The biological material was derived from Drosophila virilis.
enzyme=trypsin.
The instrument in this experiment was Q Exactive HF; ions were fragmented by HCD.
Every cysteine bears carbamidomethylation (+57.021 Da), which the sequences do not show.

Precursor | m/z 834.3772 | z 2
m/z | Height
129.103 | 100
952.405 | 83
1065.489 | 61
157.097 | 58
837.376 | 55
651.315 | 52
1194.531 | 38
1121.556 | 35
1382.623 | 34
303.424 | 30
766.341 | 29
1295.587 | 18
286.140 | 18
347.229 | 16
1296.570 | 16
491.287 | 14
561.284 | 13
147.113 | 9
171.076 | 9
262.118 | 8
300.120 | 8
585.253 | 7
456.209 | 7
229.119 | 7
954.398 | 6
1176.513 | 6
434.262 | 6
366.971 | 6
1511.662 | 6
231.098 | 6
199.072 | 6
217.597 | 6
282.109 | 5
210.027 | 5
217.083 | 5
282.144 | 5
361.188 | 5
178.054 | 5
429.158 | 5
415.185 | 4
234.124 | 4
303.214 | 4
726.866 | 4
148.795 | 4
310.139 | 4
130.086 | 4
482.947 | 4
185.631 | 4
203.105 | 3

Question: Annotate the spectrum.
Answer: 147.113 y1, 347.229 y3, 434.262 y4, 491.287 y5, 651.315 y6, 766.341 y7, 837.376 y8, 952.405 y9, 1065.489 y10, 1194.531 y11, 1295.587 y12, 1382.623 y13, 1511.662 y14, 157.097 b2, 286.140 b3, 130.086 y1-17, 1176.513 y11-18, 456.209 b5-18, 585.253 b6-18, 129.103 a2, 199.072 internal ES-18, 203.105 internal TE-28, 217.083 internal ES, 229.119 internal VE, 231.098 internal TE, 415.185 internal LDAD

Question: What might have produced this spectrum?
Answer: GVESTELDADCGSSIK (almost certain)

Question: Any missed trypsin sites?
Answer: Count: 0.

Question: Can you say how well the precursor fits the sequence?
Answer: The deviation from the calculated m/z of 834.3751 is +2.5 ppm.

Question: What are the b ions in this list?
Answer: b2 and b3.

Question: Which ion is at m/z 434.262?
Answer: The signal at m/z 434.262 is annotated y4: the last 4 residues (SSIK), charge 1+.